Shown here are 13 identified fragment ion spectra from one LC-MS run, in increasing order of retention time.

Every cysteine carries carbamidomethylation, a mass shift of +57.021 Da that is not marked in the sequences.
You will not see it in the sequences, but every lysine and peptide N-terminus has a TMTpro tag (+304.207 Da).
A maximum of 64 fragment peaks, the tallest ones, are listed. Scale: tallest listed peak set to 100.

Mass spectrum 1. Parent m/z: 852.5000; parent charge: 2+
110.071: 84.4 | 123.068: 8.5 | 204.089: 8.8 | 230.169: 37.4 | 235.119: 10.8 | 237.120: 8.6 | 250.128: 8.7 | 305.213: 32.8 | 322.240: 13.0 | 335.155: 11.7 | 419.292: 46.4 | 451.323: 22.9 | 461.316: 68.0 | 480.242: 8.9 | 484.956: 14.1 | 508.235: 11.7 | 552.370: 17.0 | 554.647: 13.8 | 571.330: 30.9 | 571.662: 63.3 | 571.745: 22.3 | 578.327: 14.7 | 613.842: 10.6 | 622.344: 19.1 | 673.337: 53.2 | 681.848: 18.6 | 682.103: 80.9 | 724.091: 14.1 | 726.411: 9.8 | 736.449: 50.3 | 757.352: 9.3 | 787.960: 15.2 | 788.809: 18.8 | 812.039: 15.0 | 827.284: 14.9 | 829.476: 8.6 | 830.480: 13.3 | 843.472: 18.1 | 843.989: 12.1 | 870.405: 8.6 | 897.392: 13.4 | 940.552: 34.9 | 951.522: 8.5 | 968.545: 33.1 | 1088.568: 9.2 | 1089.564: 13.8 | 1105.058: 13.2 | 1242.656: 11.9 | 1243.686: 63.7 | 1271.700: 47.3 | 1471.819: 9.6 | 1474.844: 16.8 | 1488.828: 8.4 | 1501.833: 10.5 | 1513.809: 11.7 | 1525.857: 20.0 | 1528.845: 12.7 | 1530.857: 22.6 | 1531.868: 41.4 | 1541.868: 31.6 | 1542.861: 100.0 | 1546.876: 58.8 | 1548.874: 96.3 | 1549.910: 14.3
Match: RPPSPEPSTK
Confidence in the match: fairly high, 90%
Formula: C63[13C]14H128N16[15N]4O22
Intensity explained: 23%
Identified fragments: 305.213: tag ion | 451.323: y1 | 461.316: b1 | 552.370: y2 | 613.842: y9-NH3++ | 622.344: y9++ | 736.449: y4 | 843.989: precursor-NH3++ | 940.552: a6 | 951.522: b6-NH3 | 968.545: b6 | 1243.686: y9

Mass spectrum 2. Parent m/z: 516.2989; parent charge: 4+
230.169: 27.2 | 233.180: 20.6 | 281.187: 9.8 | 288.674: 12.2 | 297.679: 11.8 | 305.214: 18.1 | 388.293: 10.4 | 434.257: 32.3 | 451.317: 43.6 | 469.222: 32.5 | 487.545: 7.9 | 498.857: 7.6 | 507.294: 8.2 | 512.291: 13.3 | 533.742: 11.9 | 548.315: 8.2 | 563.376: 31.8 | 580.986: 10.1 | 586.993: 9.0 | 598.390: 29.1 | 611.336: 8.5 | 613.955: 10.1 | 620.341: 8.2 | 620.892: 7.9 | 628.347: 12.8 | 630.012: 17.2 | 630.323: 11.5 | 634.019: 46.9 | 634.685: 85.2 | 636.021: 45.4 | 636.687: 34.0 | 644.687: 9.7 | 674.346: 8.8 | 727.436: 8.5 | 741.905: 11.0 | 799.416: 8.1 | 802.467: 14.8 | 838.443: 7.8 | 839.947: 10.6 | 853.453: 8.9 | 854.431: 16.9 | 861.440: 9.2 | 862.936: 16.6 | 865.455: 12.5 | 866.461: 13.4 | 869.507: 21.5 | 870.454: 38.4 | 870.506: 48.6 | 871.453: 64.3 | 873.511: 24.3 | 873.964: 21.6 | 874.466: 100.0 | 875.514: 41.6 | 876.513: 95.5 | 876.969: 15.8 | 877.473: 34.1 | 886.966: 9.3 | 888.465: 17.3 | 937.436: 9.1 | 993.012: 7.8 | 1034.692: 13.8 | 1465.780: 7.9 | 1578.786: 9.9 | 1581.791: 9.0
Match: DRDMDELKK
Confidence in the match: fairly high, 90%
Formula: C70[13C]21H155N17[15N]6O27S
Intensity explained: 14%
Identified fragments: 288.674: b2++ | 305.214: tag ion | 451.317: y1 | 469.222: b5++ | 498.857: y3++ | 533.742: b6++ | 548.315: y8+++ | 563.376: y4++ | 620.892: y5++ | 674.346: b3-NH3 | 937.436: b5

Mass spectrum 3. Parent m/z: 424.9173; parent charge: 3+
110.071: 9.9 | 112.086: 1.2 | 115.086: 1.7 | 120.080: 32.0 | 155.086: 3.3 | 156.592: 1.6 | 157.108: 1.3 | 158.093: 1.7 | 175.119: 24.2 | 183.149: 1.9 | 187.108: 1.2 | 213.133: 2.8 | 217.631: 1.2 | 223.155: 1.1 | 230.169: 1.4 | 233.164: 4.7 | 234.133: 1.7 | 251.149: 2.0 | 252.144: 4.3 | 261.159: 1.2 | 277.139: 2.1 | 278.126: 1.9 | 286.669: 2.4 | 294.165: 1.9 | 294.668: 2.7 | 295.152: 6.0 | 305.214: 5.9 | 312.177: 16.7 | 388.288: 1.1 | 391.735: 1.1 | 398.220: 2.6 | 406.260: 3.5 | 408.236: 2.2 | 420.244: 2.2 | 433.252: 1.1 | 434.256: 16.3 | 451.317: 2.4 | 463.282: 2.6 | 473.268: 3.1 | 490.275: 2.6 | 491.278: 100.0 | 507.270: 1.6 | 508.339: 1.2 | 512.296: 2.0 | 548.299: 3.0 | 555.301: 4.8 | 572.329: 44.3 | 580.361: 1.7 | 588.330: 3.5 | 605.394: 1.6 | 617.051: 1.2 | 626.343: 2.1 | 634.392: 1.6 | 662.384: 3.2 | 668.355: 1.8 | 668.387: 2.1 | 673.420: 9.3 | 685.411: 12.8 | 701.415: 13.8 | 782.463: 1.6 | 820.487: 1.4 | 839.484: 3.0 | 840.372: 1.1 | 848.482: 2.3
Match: EGPLFIHR
Confidence in the match: high, 99%
Formula: C53[13C]7H94N14[15N]2O14
Intensity explained: 87%
Identified fragments: 110.071: immonium H | 112.086: immonium R-NH3 | 120.080: immonium F | 156.592: y2++ | 157.108: y1-H2O | 158.093: y1-NH3 | 175.119: y1 | 213.133: y3++ | 223.155: int. IH-CO | 233.164: int. LF-CO | 251.149: int. IH | 261.159: int. LF | 286.669: y4++ | 294.165: y2-H2O | 295.152: y2-NH3 | 305.214: tag ion | 312.177: y2 | 391.735: y6++ | 398.220: int. FIH | 406.260: a1 | 408.236: y3-NH3 | 420.244: y7++ | 434.256: b1 | 463.282: a2 | 473.268: b2-H2O | 491.278: b2 | 555.301: y4-NH3 | 572.329: y4 | 588.330: b3 | 668.387: y5-NH3 | 673.420: a4 | 685.411: y5 | 701.415: b4 | 782.463: y6 | 820.487: a5 | 839.484: y7 | 848.482: b5

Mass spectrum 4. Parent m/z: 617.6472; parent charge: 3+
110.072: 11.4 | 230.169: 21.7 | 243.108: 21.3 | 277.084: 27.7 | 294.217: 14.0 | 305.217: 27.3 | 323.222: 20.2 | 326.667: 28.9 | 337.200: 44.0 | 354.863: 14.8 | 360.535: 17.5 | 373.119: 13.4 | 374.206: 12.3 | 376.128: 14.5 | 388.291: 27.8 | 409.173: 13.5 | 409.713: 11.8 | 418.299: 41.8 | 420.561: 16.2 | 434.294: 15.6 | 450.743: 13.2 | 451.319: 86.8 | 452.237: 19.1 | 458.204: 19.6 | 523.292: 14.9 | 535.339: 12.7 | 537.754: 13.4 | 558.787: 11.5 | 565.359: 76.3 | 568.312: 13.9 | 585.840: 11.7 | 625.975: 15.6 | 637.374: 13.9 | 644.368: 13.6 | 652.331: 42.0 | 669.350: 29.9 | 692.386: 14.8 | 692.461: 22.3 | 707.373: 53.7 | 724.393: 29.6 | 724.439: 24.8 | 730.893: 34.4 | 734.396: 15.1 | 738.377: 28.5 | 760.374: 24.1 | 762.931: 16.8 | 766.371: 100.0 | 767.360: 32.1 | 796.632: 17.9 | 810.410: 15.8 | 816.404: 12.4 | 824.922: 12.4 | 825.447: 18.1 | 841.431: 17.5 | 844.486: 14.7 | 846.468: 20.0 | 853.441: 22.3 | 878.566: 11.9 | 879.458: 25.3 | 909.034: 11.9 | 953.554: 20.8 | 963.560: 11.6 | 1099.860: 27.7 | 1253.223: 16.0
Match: SMENIM(+15.99)EMNK
Confidence in the match: fairly high, 90%
Next best: SMENIMEM(+15.99)NK (very low, 5%)
Formula: C64[13C]14H133N15[15N]4O25S3
Intensity explained: 29%
Identified fragments for the leading candidate: 305.217: tag ion | 434.294: y1-NH3 | 451.319: y1 | 523.292: b2 | 565.359: y2 | 652.331: b3 | 738.377: a4 | 766.371: b4 | 825.447: y4 | 879.458: b5

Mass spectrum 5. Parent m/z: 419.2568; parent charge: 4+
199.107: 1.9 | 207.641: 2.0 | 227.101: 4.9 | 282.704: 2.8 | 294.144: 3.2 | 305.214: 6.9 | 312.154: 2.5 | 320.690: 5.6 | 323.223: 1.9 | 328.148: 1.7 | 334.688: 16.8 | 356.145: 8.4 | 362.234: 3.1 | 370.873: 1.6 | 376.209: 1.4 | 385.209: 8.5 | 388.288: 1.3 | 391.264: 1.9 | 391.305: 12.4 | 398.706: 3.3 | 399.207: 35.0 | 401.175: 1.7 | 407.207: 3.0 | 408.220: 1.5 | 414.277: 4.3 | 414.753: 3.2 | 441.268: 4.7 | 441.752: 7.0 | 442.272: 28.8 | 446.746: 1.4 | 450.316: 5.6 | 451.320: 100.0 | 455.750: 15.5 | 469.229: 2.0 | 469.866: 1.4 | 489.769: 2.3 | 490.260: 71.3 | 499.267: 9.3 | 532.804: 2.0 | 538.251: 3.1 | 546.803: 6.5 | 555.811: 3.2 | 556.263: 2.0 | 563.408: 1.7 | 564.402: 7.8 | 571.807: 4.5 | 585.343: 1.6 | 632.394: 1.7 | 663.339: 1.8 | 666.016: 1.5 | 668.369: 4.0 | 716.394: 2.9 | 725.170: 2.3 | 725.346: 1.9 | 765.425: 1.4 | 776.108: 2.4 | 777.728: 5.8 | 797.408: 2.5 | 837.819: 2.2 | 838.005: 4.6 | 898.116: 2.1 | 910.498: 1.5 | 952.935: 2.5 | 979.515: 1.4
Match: HPEELSLLK
Confidence in the match: high, 99%
Formula: C64[13C]14H130N14[15N]4O21
Intensity explained: 73%
Identified fragments: 199.107: int. PE-CO | 227.101: int. PE | 282.704: y2++ | 305.214: tag ion | 334.688: b3++ | 356.145: int. PEE | 399.207: b4++ | 414.277: a1 | 414.753: precursor-H2O++++ | 442.272: b1 | 446.746: b5-H2O++ | 451.320: y1 | 455.750: b5++ | 469.229: int. PEEL | 490.260: b6-H2O++ | 499.267: b6++ | 546.803: b7-H2O++ | 555.811: b7++ | 556.263: int. PEELS | 564.402: y2 | 668.369: b3 | 797.408: b4 | 910.498: b5 | 979.515: b6-H2O

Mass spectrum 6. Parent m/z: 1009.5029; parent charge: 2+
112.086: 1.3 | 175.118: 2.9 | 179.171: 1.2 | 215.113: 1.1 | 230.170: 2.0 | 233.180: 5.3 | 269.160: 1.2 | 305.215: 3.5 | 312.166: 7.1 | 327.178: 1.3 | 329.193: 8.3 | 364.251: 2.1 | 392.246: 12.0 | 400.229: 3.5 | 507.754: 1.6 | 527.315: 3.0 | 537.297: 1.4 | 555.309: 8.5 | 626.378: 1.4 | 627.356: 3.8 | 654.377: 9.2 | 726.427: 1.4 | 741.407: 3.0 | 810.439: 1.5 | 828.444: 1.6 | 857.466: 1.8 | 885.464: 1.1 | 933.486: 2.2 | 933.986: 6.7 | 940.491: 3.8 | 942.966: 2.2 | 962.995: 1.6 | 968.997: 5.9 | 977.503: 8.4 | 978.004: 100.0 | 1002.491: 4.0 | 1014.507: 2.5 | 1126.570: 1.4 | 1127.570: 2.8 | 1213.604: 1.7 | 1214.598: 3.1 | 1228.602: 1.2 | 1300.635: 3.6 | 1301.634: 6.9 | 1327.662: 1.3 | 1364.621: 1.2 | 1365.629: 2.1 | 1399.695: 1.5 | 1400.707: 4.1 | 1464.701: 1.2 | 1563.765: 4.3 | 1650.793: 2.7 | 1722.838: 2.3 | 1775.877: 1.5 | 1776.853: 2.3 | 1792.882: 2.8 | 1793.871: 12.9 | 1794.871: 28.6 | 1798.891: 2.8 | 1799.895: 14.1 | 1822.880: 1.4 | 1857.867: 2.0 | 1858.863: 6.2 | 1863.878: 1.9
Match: SYVSSGEM(+15.99)MVGGLAPGR
Confidence in the match: fairly high, 95%
Formula: C79[13C]7H141N21[15N]2O28S2
Intensity explained: 29%
Identified fragments: 112.086: immonium R-NH3 | 175.118: y1 | 215.113: y2-NH3 | 305.215: tag ion | 312.166: y3-NH3 | 329.193: y3 | 364.251: a1 | 392.246: b1 | 400.229: y4 | 527.315: a2 | 537.297: b2-H2O | 555.309: b2 | 626.378: a3 | 627.356: y7 | 654.377: b3 | 726.427: y8 | 741.407: b4 | 810.439: b5-H2O | 828.444: b5 | 857.466: y9 | 885.464: b6 | 977.503: precursor-CH4SO++ | 1014.507: b7 | 1126.570: y12-CH4SO | 1213.604: y13-CH4SO | 1300.635: y14-CH4SO | 1364.621: y14 | 1399.695: y15-CH4SO

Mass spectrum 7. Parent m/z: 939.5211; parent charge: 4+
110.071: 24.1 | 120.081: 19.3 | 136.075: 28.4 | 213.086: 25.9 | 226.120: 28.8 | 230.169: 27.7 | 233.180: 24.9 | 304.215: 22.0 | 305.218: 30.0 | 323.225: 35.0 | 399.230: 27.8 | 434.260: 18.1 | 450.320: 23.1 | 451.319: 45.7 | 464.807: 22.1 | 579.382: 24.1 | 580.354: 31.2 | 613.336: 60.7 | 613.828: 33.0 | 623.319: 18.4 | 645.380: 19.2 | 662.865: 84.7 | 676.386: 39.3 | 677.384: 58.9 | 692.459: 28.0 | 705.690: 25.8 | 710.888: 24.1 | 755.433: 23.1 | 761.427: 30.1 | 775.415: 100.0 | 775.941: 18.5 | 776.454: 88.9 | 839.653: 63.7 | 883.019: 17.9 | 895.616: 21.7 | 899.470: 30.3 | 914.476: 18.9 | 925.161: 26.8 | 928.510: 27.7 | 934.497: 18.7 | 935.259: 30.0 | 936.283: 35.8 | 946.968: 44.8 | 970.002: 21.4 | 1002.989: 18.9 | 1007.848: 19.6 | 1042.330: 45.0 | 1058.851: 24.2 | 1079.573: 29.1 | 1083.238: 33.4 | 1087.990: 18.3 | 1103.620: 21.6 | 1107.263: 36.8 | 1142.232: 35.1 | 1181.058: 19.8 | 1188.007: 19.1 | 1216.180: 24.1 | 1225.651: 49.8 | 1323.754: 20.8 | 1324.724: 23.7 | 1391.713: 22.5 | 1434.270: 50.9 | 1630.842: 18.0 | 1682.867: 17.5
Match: EKEDDVPQFTSAGENFDKLLAGK
Confidence in the match: fairly high, 90%
Formula: C143[13C]28H272N32[15N]8O52
Intensity explained: 31%
Identified fragments: 120.081: immonium F | 434.260: b1 | 451.319: y1 | 579.382: y3 | 613.336: b5++ | 662.865: b6++ | 692.459: y4 | 775.415: b8++ | 899.470: b10++ | 934.497: b11-NH3++ | 935.259: precursor-NH3++++ | 970.002: b12-NH3++ | 1083.238: b21+++ | 1103.620: y15++ | 1216.180: y17++ | 1225.651: b5 | 1324.724: b6

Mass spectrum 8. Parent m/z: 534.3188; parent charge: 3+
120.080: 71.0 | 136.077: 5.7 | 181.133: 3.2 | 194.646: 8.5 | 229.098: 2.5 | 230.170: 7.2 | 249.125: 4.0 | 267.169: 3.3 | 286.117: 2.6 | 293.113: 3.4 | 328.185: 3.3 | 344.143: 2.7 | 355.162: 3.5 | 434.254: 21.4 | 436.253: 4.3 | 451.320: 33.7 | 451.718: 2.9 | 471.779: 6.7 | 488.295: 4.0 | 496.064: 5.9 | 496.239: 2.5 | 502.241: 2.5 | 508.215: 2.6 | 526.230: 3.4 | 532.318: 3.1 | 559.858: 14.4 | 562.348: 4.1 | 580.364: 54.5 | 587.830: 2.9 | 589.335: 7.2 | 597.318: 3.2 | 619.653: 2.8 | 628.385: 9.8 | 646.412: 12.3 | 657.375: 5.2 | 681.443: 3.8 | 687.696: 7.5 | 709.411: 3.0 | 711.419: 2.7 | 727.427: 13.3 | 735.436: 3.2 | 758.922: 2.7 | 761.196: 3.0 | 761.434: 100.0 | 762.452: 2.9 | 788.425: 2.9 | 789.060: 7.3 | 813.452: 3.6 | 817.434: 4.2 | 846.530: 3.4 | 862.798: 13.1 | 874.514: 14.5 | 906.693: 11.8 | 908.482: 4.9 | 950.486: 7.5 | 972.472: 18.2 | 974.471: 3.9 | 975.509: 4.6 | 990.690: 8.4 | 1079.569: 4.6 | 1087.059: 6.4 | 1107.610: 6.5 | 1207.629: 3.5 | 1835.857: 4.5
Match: EVLDLFEK
Confidence in the match: high, 99%
Formula: C62[13C]14H123N11[15N]4O21
Intensity explained: 55%
Identified fragments: 120.080: immonium F | 328.185: int. VLD | 434.254: b1 | 451.320: y1 | 562.348: y2-H2O | 580.364: y2 | 646.412: b3 | 709.411: y3-H2O | 727.427: y3 | 761.434: b4 | 874.514: b5

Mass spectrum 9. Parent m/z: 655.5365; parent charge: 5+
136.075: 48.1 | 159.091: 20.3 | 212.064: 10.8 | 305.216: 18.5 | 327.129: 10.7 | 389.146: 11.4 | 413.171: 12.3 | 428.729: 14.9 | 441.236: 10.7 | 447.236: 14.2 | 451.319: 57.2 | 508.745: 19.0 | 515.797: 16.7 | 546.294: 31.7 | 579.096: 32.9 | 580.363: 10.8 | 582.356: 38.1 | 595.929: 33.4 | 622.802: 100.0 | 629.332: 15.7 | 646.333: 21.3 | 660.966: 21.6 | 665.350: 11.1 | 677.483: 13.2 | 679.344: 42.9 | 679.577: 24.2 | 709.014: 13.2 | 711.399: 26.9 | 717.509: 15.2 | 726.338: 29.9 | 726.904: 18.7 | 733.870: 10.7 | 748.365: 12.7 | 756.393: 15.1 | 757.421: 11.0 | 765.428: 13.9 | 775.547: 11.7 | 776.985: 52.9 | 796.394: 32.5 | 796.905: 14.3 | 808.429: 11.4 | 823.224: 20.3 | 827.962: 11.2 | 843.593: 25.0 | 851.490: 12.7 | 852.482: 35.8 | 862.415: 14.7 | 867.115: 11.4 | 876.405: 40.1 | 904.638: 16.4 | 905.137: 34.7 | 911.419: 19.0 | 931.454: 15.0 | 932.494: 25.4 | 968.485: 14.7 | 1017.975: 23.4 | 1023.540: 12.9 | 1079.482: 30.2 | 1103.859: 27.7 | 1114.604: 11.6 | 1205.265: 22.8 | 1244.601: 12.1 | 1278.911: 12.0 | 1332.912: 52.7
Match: TAANGHCIDIYACALDQTGLLEMK
Confidence in the match: fairly high, 90%
Formula: C128[13C]14H231N33[15N]4O44S3
Intensity explained: 33%
Identified fragments: 136.075: immonium Y | 305.216: tag ion | 389.146: int. CID | 428.729: b6++ | 451.319: y1 | 508.745: b7++ | 582.356: y2 | 622.802: b9++ | 679.344: b10++ | 711.399: y3 | 796.394: b12++ | 876.405: b13++ | 968.485: b15++ | 1244.601: b9

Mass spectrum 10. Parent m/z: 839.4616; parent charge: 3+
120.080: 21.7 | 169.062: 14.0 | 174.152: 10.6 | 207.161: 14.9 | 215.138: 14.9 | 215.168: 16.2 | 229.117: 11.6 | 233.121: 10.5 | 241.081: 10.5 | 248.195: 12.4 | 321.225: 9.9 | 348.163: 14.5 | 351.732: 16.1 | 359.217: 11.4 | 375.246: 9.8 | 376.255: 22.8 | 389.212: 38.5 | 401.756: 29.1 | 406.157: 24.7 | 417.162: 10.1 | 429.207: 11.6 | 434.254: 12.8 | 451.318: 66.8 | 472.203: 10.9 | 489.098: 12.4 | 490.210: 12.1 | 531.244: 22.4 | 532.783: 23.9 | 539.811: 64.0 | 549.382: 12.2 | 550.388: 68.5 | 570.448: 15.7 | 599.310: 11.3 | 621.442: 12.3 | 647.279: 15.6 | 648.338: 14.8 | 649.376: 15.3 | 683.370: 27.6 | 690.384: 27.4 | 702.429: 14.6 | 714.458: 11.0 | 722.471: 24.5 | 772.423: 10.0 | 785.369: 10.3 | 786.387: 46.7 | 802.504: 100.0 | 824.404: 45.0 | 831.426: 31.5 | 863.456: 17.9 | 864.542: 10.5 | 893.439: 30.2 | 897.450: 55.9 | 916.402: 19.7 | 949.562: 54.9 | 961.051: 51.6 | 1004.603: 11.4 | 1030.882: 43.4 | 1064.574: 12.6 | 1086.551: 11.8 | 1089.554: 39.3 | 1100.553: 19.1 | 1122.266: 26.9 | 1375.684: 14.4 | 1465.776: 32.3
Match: AVLDVFEEGTEASAATAVK
Confidence in the match: fairly high, 90%
Formula: C99[13C]14H184N22[15N]4O37
Intensity explained: 27%
Identified fragments: 120.080: immonium F | 376.255: b1 | 406.157: int. FEE | 417.162: int. EEGT | 451.318: y1 | 550.388: y2 | 722.471: y4 | 802.504: b5 | 864.542: y6 | 949.562: b6 | 1004.603: y8-H2O

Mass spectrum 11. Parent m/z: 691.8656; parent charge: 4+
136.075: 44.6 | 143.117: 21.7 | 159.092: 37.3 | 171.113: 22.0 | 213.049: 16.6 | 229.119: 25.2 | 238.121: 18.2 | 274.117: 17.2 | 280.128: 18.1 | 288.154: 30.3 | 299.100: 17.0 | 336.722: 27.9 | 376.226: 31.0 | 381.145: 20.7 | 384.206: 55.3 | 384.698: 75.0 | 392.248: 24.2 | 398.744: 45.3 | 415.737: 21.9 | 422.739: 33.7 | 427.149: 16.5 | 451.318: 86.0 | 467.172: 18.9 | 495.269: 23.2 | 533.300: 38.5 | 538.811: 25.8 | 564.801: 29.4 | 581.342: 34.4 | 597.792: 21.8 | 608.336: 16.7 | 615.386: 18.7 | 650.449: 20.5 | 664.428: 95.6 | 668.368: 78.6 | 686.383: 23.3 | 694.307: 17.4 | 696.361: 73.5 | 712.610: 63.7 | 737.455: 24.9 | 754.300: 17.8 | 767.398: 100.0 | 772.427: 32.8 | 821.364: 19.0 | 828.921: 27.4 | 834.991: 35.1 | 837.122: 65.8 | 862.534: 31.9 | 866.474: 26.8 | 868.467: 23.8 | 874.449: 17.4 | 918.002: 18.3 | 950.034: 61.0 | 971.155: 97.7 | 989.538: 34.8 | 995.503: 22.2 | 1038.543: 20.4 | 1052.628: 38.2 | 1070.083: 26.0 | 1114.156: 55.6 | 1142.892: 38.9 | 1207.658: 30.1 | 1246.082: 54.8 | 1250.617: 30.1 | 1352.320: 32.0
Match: GGNYAVELVNDSLYDWNVK
Confidence in the match: high, 99%
Formula: C113[13C]14H192N26[15N]4O38
Intensity explained: 30%
Identified fragments: 136.075: immonium Y | 159.092: immonium W | 451.318: y1 | 533.300: b3 | 564.801: y6++ | 664.428: y3 | 668.368: a4 | 696.361: b4 | 767.398: b5 | 828.921: y11++ | 866.474: b6 | 995.503: b7 | 1207.658: b9

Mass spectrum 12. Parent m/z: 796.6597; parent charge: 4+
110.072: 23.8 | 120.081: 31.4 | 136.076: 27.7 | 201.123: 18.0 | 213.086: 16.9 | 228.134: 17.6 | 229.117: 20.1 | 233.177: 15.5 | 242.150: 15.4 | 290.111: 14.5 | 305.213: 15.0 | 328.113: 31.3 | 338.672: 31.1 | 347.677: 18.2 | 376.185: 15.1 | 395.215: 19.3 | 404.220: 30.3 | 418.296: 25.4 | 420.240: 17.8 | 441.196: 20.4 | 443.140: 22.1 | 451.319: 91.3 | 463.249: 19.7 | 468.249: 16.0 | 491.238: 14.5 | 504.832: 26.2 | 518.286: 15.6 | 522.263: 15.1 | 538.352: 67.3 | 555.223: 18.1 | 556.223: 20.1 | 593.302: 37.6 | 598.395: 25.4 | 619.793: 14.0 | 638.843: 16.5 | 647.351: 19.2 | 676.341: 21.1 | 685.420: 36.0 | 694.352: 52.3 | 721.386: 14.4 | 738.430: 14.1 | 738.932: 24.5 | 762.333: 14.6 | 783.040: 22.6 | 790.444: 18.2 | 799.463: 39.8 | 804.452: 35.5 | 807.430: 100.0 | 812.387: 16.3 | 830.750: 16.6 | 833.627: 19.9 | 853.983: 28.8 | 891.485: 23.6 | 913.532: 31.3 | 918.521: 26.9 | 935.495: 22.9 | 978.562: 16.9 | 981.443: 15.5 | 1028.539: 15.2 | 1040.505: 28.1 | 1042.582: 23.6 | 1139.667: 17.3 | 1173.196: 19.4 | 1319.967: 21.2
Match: GCATLQVEIFDPDDLYSGVNFSK
Confidence in the match: fairly high, 90%
Formula: C130[13C]14H221N29[15N]4O45S
Intensity explained: 42%
Identified fragments: 120.081: immonium F | 136.076: immonium Y | 305.213: tag ion | 328.113: int. DPD | 376.185: int. IFD | 441.196: int. PDDL | 443.140: int. DPDD | 451.319: y1 | 522.263: b2 | 538.352: y2 | 593.302: b3 | 676.341: b4-H2O | 685.420: y3 | 694.352: b4 | 799.463: y4 | 807.430: b5 | 935.495: b6 | 1042.582: y7

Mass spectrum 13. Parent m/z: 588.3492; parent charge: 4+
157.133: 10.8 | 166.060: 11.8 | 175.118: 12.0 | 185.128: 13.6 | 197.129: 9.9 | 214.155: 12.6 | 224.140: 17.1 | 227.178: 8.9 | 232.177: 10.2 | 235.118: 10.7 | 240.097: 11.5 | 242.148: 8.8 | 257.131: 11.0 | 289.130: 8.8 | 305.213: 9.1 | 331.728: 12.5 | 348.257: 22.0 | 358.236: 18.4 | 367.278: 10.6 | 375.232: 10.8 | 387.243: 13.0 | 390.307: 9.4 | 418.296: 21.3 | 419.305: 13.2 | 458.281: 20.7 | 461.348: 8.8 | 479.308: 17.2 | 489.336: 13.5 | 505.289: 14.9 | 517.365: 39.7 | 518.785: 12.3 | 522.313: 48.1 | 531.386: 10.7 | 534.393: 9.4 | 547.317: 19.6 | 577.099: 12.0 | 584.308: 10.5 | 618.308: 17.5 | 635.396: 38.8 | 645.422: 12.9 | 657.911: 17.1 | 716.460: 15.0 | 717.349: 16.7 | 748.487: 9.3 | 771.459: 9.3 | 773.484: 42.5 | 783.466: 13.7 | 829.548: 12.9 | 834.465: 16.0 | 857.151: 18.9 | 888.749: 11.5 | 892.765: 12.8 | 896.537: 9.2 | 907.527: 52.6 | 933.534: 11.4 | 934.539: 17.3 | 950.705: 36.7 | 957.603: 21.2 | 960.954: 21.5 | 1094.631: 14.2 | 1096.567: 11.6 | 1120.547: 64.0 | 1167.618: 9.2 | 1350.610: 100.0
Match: IVQQIAILMGCAILPHLR
Confidence in the match: high, 99%
Formula: C100[13C]7H185N27[15N]2O25S2
Intensity explained: 27%
Identified fragments: 175.118: y1 | 305.213: tag ion | 390.307: a1 | 418.296: b1 | 505.289: y4-NH3 | 517.365: b2 | 518.785: y9++ | 522.313: y4 | 584.308: y10++ | 635.396: y5 | 645.422: b3 | 748.487: y6 | 773.484: b4 | 957.603: b6 | 1167.618: y10
Probable second peptide in the scan: LIGQIVSSITASLR/3 at m/z 588.03, with 375.232: y3 | 547.317: y5 | 716.460: b4 | 829.548: b5 | 834.465: y8 | 933.534: y9

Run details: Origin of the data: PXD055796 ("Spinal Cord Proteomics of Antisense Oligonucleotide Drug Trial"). Species of origin: Homo sapiens. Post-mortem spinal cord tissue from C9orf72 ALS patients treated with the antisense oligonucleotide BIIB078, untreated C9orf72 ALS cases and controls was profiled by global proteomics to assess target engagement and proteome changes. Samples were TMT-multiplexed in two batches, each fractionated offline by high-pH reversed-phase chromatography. Conditions of this sample: run type: fraction series; material: spinal cord tissue; extract: high-pH reversed-phase peptide fraction; fraction: 86. Digestion was done with trypsin. Instrument: Orbitrap Astral, HCD.